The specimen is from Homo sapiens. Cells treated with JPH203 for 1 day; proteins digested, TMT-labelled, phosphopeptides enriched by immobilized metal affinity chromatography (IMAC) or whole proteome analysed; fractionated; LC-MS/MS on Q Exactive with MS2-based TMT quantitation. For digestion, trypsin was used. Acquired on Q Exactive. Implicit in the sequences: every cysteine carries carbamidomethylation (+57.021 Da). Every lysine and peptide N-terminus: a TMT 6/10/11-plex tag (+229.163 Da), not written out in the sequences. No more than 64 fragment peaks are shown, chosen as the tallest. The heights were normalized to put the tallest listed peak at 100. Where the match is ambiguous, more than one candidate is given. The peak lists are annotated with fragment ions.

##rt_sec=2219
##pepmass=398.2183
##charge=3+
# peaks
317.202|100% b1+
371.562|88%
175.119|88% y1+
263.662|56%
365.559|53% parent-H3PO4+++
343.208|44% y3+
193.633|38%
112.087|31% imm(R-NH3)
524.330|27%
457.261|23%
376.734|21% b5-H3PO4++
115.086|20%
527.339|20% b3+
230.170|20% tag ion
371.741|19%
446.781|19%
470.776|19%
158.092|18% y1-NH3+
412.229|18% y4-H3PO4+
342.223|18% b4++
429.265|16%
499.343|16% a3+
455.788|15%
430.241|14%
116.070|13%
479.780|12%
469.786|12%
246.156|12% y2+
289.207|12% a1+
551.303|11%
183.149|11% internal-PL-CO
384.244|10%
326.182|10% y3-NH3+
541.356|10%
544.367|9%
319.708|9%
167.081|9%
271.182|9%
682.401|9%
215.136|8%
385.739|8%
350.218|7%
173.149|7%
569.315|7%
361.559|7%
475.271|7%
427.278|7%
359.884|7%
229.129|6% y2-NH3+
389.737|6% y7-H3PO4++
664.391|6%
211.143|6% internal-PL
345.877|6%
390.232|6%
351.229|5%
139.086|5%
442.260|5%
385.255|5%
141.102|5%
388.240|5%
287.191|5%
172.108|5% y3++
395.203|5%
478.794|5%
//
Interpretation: SPLRS[Phospho]PAR (98%)
PTMs: phosphorylation on S5
Calculated mass: 1191.6328 Da
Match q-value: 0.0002
Taxon: Homo sapiens
Neutral mass: 1191.633 Da
Order not shown by the fragments: P2-L3